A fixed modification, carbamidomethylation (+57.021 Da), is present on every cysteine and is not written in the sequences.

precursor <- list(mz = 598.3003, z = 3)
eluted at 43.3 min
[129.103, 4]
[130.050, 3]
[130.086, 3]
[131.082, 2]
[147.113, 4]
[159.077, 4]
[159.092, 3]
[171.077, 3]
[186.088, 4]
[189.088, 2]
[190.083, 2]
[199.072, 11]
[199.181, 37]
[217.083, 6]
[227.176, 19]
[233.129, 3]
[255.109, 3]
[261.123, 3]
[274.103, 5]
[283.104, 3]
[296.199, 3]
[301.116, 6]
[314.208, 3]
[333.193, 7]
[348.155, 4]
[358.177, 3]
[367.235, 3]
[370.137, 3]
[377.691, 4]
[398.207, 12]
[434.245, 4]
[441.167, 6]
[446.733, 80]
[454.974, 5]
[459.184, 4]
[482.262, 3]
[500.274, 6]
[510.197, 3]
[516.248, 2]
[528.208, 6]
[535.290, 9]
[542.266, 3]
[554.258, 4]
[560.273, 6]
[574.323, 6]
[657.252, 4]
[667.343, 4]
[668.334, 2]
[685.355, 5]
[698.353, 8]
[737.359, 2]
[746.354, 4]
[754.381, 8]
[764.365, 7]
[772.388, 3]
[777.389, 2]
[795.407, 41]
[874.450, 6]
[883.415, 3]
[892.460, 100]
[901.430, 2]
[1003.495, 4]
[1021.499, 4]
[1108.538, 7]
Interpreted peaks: y1 147.11 | y2 333.19 | y3 434.25 | y4 535.29 | y5 698.35 | y6 795.41 | y6++ 398.21 | y7 892.46 | y7++ 446.73 | y8 1021.50 | y9 1108.54 | b2 227.18 | b3 314.21 | b5 500.27 | b7 685.36 | b8 772.39 | b9 901.43 | y1-H2O 129.10 | y1-NH3 130.09 | y6-H2O 777.39 | y7-H2O 874.45 | y8-H2O 1003.50 | b3-H2O 296.20 | b4-H2O 367.24 | b5-H2O 482.26 | b7-H2O 667.34 | b7-NH3 668.33 | b8-H2O 754.38 | b9-H2O 883.42 | a2 199.18 | internal SA-CO 131.08 | internal SA 159.08 | internal GQ 186.09 | internal SE-CO 189.09 | internal SE-H2O 199.07 | internal SE 217.08 | internal PY-CO 233.13 | internal PY 261.12 | internal SAD 274.10 | internal DGQ 301.12 | internal PPY 358.18 | internal PPYTT 560.27 | internal PPYTTW 746.35 | imm W 159.09
Candidate peptides:
- LLSADGQSEPPYTTWK 0.99
Molecular formula: C81H121N19O27 | Monoisotopic mass: 1791.8679 Da | Share of listed intensity explained: 86% | Cleavages seen: 12 of 15 | Protein: Nocturnin (NOCT, Q9UK39) | Taxon: Homo sapiens | Measured neutral mass: 1791.879 Da | Order not shown by the fragments: A4-D5, G6-Q7

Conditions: In terms of species, the sample is from Homo sapiens. Digestion protease: trypsin. The spectra were recorded with HCD fragmentation.